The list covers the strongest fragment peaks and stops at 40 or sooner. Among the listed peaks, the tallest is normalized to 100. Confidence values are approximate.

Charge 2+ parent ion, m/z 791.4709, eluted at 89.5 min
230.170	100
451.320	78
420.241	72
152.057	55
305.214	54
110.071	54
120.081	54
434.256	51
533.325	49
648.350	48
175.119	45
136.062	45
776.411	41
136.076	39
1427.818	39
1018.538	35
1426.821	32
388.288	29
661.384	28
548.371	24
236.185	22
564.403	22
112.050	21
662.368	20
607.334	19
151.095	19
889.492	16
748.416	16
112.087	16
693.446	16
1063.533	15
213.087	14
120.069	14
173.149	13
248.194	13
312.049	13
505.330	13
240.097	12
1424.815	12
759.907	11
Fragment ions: 451.320 (y1 +K[TMTpro]), 564.403 (y2 +L), 693.446 (y3 +E), 434.256 (b1 +[TMTpro]-E), 533.325 (b2 +V), 648.350 (b3 +D), 776.411 (b4 +Q), 889.492 (b5 +I), 1018.538 (b6 +E), 505.330 (a2), 748.416 (a4), 305.214 (tag ion)
Likeliest peptide: [TMTpro]-EVDQIELK[TMTpro]
Posterior probability: 0.99
Mods: a TMTpro tag on the N-terminus and a TMTpro tag on K8; Chemical formula: C58[13C]14H122N12[15N]4O22; Matched intensity: 34%; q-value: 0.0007; Source protein: Exocyst complex component 1 (EXOC1, Q9NV70); Location: 227-234

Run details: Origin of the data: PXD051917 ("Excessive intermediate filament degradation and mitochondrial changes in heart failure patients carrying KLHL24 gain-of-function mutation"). Sample species: Homo sapiens. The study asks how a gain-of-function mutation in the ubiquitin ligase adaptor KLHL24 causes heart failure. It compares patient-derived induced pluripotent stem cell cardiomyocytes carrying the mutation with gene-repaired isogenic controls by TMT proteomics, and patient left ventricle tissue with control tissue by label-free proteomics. For digestion, trypsin was used. Fragmentation: HCD; instrument: Orbitrap Exploris 480.